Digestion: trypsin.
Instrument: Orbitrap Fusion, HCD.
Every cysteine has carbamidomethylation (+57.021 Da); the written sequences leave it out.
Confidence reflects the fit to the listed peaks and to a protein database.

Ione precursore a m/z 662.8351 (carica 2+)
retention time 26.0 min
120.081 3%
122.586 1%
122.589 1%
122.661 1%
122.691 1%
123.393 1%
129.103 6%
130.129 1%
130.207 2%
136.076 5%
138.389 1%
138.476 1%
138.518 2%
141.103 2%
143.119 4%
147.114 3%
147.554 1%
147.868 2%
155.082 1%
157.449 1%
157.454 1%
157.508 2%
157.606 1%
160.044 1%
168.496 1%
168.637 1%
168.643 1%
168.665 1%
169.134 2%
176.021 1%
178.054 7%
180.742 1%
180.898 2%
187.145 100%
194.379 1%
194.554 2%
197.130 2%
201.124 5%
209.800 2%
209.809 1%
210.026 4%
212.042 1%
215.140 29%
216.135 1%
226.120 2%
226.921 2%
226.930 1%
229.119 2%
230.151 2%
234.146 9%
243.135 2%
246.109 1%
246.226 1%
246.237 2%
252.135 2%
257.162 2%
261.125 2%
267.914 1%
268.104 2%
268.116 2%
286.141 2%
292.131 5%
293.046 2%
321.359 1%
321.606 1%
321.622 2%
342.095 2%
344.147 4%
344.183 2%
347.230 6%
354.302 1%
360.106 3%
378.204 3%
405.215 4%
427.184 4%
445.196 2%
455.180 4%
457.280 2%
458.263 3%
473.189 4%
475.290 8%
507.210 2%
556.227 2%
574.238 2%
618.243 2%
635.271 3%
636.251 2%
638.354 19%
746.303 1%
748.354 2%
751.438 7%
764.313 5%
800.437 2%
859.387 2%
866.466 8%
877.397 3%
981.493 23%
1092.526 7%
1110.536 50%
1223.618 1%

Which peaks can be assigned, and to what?
mz,ion
147.114,y1 +K
234.146,y2 +S
347.230,y3 +I
475.290,y4 +Q
638.354,y5 +Y
751.438,y6 +I
866.466,y7 +D
981.493,y8 +D
1110.536,y9 +E
1223.618,y10 +L
215.140,b2 +TL
344.183,b3 +E
574.238,b5 +DD
129.103,y1-18
216.135,y2-18
457.280,y4-18
458.263,y4-17
1092.526,y9-18
197.130,b2-18
556.227,b5-18
187.145,a2
201.124,IS internal
229.119,DI internal
243.135,LE internal
292.131,YQ internal
342.095,EDD-18 internal
344.147,DDI internal
360.106,EDD internal
405.215,IYQ internal
473.189,LEDD internal
507.210,DDIY internal
136.076,imm(Y)

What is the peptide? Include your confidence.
{"TLEDDIYQISK": "99%"}

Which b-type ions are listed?
b2, b3 and b5.

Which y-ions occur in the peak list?
y1, y2, y3, y4, y5, y6, y7, y8, y9 and y10.

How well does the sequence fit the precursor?
Taking 662.8352 as the calculated m/z, the error equals -0.1 ppm.

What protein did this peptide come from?
Ribonuclease R (rnr, A0A6G7GUV7, Kuenenia stuttgartiensis), residues 659 to 669; number of other genes with the same peptide: 1.